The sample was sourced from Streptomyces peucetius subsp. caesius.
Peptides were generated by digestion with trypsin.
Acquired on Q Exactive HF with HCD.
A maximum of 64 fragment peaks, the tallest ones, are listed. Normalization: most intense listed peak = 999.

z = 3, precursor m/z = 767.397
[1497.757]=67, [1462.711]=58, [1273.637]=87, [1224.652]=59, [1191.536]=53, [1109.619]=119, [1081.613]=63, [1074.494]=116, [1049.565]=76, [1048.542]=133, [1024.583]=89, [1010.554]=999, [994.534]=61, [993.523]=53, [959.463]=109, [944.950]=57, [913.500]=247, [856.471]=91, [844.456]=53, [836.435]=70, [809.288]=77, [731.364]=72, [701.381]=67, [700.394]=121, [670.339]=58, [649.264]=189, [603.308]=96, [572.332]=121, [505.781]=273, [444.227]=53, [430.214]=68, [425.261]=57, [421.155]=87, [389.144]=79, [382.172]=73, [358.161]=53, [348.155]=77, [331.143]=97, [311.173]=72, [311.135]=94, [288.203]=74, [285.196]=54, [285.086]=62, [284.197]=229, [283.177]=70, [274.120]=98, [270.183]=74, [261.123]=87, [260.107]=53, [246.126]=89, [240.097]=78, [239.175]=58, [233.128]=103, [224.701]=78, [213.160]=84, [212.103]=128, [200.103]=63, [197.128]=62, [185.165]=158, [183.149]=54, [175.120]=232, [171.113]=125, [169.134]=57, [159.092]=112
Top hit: IGIVC[+57.0215]PYSWDVPGGVQFHIR, confident
Modifications: carbamidomethylation on C5
Formula: C107H158N28O27S
Theoretical neutral mass: 2299.1572 Da
Intensity explained: 68%
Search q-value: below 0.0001
Taxon: Streptomyces peucetius
Measured neutral mass: 2299.169 Da
Fragment ions:
1010.554 → y9
505.781 → y9^2
913.500 → y8
175.120 → y1
284.197 → b3
649.264 → internal-PYSWD
185.165 → internal-IV-CO
212.103 → internal-PGG
171.113 → b2
700.394 → y5
572.332 → y4
1109.619 → y10
159.092 → immonium W
959.463 → y16^2
233.128 → internal-PY-CO
274.120 → internal-SW
856.471 → y7
421.155 → internal-C[+57.0215]PY
261.123 → internal-PY
213.160 → internal-IV
389.144 → internal-SWD
348.155 → internal-PYS
270.183 → internal-GIV
288.203 → y2
311.173 → internal-VPGG
430.214 → internal-GIVC[+57.0215]
1497.757 → y13
197.128 → internal-VP
994.534 → y9-NH3 13C
1224.652 → y11
425.261 → y3
169.134 → internal-VP-CO
993.523 → y9-NH3
260.107 → internal-VC[+57.0215]